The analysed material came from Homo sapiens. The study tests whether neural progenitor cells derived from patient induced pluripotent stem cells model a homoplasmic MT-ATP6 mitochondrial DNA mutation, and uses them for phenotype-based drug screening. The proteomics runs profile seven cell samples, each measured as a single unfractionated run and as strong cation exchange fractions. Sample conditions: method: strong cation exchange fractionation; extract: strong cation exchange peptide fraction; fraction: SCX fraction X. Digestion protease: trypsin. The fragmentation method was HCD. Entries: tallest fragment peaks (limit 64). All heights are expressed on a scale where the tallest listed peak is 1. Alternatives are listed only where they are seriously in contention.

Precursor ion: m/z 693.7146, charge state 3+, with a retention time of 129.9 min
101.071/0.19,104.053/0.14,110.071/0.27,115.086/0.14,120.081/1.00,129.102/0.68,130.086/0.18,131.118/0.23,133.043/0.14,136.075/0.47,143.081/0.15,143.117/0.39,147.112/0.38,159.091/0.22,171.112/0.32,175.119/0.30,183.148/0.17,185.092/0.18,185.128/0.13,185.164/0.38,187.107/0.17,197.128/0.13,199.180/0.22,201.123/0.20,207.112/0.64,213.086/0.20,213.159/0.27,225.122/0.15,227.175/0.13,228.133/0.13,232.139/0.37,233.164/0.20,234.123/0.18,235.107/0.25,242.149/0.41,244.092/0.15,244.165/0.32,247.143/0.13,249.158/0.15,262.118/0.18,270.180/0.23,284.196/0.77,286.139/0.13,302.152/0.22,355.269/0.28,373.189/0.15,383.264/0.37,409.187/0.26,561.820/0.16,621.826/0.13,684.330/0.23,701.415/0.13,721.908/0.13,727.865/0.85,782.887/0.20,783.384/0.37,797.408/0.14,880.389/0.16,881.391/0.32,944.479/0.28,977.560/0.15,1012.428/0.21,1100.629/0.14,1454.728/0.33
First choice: LGLVLQPDAGGLFLSHESPK via the M+1 peak
ID confidence: 0.90
Other candidates: none close
Mods: none; Formula: C95H152N24O28; Calculated mass: 2077.1208 Da; Matched intensity: 48%; Backbone bonds with an ion: 10 of 19; From protein: Zinc finger protein 40 (HIVEP1, P15822); Location: 462-481; Protein's organism: Homo sapiens; Residues whose order the peaks leave open: L1-G2, L5-Q6, P7-D8, A9-L12, S15-S18
Peaks accounted for: 101.071 = imm Q, 110.071 = imm H, 120.081 = imm F, 129.102 = y1-H2O, 130.086 = y1-NH3, 143.117 = a2, 147.112 = y1, 171.112 = b2, 228.133 = int(GGL), 244.092 = int(DAG), 244.165 = y2, 270.180 = int(GLV), 284.196 = b3, 355.269 = a4, 383.264 = b4, 621.826 = y12^2, 684.330 = y6, 727.865 = y14^2, 782.887 = y15-H2O^2, 783.384 = y15-NH3^2, 797.408 = y7, 944.479 = y8, 1454.728 = y14